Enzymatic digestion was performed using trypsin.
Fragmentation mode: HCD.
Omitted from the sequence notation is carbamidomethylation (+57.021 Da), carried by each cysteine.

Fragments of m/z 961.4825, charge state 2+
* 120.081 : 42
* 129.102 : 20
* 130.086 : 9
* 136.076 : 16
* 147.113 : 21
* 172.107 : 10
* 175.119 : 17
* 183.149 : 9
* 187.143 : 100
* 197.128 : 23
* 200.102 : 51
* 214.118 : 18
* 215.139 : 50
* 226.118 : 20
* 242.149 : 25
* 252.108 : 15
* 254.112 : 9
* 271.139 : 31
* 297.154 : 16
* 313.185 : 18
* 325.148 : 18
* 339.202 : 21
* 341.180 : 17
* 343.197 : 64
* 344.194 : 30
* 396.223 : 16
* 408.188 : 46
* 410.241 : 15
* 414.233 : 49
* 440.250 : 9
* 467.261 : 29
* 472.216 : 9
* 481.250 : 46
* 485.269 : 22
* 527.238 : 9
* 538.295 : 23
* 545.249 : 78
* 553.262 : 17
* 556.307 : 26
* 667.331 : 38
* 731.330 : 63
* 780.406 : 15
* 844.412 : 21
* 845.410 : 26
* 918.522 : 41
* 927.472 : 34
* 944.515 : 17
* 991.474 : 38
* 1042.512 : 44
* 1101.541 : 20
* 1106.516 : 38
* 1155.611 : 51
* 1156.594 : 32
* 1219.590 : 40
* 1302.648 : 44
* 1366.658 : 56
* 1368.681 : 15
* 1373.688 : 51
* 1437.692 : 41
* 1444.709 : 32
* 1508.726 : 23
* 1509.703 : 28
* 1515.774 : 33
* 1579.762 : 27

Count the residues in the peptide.
16 residues in total.

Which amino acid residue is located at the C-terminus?
The residue is lysine (K).

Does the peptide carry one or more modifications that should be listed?
Yes, this peptide has oxidation on M15.

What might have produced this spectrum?
TLQAAAFLDFLWHNM[Oxidation]K - 0.99

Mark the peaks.
mz,ion
120.081,imm(F)
129.102,y1-H2O
130.086,y1-NH3
147.113,y1
172.107,internal QA-CO
187.143,a2
197.128,b2-H2O
200.102,internal QA
214.118,internal AAA
215.139,b2
242.149,internal LQ
252.108,internal HN
271.139,internal QAA
313.185,internal LQA
343.197,b3
344.194,y3-CH4SO
396.223,b4-H2O
408.188,y3
414.233,b4
467.261,b5-H2O
481.250,y4-CH4SO
485.269,b5
527.238,y4-H2O
538.295,b6-H2O
545.249,y4
556.307,b6
667.331,y5-CH4SO
731.330,y5
844.412,y6
845.410,y14-H2O++
991.474,y7
1042.512,y8-CH4SO
1106.516,y8
1219.590,y9
1366.658,y10
1373.688,y11-CH4SO
1437.692,y11
1508.726,y12
1515.774,y13-CH4SO
1579.762,y13

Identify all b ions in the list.
b2, b3, b4, b5 and b6.